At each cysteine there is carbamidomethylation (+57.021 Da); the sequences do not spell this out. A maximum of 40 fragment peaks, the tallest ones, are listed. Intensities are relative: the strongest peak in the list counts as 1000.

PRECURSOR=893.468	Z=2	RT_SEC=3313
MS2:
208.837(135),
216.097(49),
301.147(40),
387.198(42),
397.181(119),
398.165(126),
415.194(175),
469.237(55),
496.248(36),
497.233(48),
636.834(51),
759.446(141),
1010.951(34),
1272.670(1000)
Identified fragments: 759.446 = y6+ | 1272.670 = y11+ | 636.834 = y11++ | 216.097 = b2+ | 415.194 = b5+ | 397.181 = b5-H2O+ | 398.165 = b5-NH3+ | 496.248 = b6-H2O+ | 497.233 = b6-NH3+ | 387.198 = a5+ | 301.147 = TAGA internal
Assignment: NTAGAVPGPFDAWLTLR
Assignment confidence: 90%
Alternative assignments: none
PTMs: none
Chemical formula: C82H124N22O23
Theoretical neutral mass: 1784.9210 Da
Share of listed intensity explained: 89%
Bonds covered: 4 of 16
Protein's organism: Amycolatopsis mediterranei
Measured neutral mass: 1784.921 Da
Residues whose order the peaks leave open: N1-T2, A3-A5, P7-D11, A12-R17

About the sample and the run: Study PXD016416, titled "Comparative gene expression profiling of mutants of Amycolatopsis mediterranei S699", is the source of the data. The origin of the sample is Amycolatopsis mediterranei S699. Sample details: material: cells. Peptides were produced with trypsin as the protease. Data were collected on Q Exactive.